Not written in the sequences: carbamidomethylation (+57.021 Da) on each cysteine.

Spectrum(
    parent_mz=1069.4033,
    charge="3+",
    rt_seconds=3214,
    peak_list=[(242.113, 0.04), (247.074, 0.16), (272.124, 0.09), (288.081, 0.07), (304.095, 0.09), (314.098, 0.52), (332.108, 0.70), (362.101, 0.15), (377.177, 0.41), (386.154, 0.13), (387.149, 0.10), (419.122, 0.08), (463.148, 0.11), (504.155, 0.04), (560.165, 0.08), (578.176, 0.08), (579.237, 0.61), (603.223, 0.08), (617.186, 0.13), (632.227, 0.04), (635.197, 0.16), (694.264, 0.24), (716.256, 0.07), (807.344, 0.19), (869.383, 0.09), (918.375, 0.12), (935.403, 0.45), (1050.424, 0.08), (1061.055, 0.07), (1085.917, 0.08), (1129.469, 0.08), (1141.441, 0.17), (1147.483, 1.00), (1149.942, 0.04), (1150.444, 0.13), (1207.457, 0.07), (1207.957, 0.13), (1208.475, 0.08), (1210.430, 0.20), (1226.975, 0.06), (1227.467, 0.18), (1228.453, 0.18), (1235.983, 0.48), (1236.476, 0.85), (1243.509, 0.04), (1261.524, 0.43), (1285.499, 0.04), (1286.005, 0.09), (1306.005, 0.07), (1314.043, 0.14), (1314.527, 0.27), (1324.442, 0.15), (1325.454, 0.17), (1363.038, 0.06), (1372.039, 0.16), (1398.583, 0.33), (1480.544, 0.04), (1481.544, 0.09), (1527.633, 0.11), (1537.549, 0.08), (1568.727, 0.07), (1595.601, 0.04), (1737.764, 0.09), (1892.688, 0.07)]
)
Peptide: TDMDGVGDQCDN[+0.9840]CPLEHNPDQLDSDSDR
Reliability: tentative
Alternative assignments: TDMDGVGDQ[+0.9840]CDNCPLEHNPDQLDSDSDR [speculative]; TDMDGVGDQCDNCPLEHNPDQLDSDSDR with an M+1 precursor [speculative]
Observed mass: 3205.188 Da
Labelled peaks (best match): 377.177 = y3 | 579.237 = y5 | 694.264 = y6 | 807.344 = y7 | 935.403 = y8 | 1050.424 = y9 | 1147.483 = y10 | 1261.524 = y11 | 1398.583 = y12 | 1527.633 = y13 | 1737.764 = y15 | 869.383 = y15^2+ | 1208.475 = y20^2+ | 463.148 = b4 | 918.375 = y8-NH3 | 1129.469 = y10-H2O | 1243.509 = y11-H2O | 1285.499 = y22-H2O^2+ | 247.074 = int. DM | 272.124 = int. DGV | 304.095 = int. MDG | 362.101 = int. DMD | 419.122 = int. DMDG | 1286.005 = y22-H2O^2+ isotope

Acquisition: Material from Homo sapiens was analysed. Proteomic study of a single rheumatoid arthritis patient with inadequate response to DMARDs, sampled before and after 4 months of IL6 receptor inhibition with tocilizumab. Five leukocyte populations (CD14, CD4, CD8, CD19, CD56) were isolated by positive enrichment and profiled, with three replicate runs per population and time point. Sample conditions: clinical group: rheumatoid arthritis; material: CD14+ monocytes; method: LC-MS/MS Q Exactive. Frag. method: HCD.